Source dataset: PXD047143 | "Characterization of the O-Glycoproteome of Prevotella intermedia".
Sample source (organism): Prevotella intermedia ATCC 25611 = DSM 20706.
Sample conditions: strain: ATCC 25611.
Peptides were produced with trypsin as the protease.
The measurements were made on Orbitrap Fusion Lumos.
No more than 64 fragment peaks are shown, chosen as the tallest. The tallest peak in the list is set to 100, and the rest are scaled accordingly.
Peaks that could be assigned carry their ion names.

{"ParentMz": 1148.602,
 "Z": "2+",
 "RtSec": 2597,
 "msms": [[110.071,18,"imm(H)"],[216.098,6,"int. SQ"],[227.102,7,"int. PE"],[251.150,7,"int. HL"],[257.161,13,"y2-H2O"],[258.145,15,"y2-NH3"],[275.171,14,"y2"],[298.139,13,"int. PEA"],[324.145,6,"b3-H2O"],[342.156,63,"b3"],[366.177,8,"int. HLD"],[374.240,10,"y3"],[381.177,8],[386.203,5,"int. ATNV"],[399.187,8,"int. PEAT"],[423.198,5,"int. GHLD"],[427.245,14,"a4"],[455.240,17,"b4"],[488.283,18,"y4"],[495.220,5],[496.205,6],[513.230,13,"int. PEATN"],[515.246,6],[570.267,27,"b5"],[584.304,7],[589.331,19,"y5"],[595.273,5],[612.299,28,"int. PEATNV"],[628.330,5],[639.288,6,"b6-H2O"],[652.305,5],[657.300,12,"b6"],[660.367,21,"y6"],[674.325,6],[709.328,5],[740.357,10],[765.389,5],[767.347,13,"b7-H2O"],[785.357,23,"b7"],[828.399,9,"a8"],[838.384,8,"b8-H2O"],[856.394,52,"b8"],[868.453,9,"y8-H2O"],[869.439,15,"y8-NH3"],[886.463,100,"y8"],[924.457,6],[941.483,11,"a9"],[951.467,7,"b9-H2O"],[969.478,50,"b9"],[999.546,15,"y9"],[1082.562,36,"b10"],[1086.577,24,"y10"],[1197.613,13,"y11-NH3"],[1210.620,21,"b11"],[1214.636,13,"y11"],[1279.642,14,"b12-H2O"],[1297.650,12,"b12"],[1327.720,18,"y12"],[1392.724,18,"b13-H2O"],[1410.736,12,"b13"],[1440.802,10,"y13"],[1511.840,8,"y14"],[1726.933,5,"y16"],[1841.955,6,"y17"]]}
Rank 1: FGHLDSQALLQSLPEATNVQK
Probability correct: 99%
Chemical formula: C101H162N28O33; Calculated monoisotopic mass: 2295.1859 Da; Backbone bonds with an ion: 16 of 20; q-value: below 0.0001; Observed mass: 2295.189 Da